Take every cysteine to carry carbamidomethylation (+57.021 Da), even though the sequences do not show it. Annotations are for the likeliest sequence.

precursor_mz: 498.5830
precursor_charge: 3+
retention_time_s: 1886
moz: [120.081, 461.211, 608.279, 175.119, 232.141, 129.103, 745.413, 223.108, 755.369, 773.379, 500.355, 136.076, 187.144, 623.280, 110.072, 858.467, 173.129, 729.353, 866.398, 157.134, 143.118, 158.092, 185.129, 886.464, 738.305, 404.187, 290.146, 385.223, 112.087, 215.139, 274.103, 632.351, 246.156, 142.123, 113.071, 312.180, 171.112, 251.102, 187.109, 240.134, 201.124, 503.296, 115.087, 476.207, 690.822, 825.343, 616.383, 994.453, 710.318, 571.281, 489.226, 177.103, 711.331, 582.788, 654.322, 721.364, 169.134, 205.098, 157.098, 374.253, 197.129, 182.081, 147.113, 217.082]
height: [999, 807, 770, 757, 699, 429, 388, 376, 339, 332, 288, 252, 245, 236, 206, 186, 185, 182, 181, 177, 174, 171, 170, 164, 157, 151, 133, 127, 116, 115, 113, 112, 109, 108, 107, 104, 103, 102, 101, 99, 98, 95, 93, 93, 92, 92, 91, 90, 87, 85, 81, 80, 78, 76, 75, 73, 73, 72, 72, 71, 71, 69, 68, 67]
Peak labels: 175.119 y1 +R, 232.141 y2 +G, 404.187 y4 +GD, 461.211 y5 +G, 608.279 y6 +F, 721.364 y7 +I, 157.098 b2 +VG, 571.281 b5 +REE, 773.379 b7 +TT, 886.464 b8 +I, 158.092 y1-NH3, 654.322 b6-H2O, 755.369 b7-H2O, 129.103 a2, 858.467 a8, 177.103 internal FG-CO, 187.144 internal TI-CO, 197.129 internal TI-H2O, 205.098 internal FG, 215.139 internal TI, 112.087 imm(R-NH3), 120.081 imm(F)
Likeliest peptide: VGREETTIFGGDGR - 99%
PTMs: none
Elemental formula: C62H100N20O23
Precursor mass error: +0.1 ppm
Backbone bonds with an ion: 8 of 13
From protein: Mannose-1-phosphate guanyltransferase (OGH68_05600, A0ABY6IHB4)
Position in protein: 429-442
Observed mass: 1492.727 Da

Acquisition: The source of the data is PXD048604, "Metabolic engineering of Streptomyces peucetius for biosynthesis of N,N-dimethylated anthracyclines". The sample material stems from Streptomyces peucetius subsp. caesius. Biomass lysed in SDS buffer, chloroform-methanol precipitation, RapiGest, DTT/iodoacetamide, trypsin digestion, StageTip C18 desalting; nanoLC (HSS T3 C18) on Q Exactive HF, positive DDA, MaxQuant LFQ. The peptides result from digestion with trypsin. Mass spectrometer: Q Exactive HF. Fragmentation method: HCD.